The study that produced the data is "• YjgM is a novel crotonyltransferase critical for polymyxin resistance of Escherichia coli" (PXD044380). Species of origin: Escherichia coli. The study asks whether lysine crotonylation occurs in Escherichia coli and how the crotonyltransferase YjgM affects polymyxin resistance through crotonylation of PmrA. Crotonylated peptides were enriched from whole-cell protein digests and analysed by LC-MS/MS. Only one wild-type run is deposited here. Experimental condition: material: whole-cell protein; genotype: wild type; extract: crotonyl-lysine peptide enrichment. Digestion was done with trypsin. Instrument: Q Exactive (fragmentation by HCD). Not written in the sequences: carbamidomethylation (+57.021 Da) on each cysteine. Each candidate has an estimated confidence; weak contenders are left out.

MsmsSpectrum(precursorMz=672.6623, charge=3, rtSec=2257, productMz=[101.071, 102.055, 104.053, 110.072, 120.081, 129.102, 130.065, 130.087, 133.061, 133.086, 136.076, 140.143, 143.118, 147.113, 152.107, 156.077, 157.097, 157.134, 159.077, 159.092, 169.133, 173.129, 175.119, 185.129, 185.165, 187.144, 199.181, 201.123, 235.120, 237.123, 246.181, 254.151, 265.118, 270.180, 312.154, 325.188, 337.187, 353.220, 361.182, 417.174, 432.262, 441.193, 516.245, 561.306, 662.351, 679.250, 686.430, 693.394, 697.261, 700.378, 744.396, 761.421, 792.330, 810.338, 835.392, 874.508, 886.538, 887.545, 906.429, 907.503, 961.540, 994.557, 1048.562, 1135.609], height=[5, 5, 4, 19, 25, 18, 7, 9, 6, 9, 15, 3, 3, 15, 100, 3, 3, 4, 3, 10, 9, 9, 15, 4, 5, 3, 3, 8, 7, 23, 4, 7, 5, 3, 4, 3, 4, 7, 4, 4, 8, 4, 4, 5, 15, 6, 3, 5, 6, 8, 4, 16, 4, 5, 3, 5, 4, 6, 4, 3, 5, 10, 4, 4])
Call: TYGCGSAIASSSLVTEWVK (prob. 0.99)
Modifications: only the fixed ones
Precursor mass error: -1.0 ppm
Intensity explained: 37%
Bond coverage: 13 of 18
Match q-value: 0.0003
From protein: Iron-sulfur cluster assembly scaffold protein IscU (iscU, P0ACD6)
Organism: Escherichia coli
Neutral mass: 2014.965 Da
Stretches of unproven order: T1-Y2, G3-A7
Peak assignments:
m/z 237.123: a2
m/z 129.102: y1-H2O
m/z 761.421: y6
m/z 662.351: y5
m/z 147.113: y1
m/z 136.076: immonium Y
m/z 159.092: immonium W
m/z 130.087: y1-NH3
m/z 432.262: y3
m/z 679.250: b7-H2O
m/z 697.261: b7
m/z 810.338: b8
m/z 874.508: y7
m/z 561.306: y4
m/z 102.055: immonium E
m/z 265.118: b2
m/z 961.540: y8
m/z 246.181: y2
m/z 417.174: internal TEW
m/z 792.330: b8-H2O
m/z 744.396: y6-NH3
m/z 1048.562: y9
m/z 1135.609: y10
m/z 516.245: internal VTEW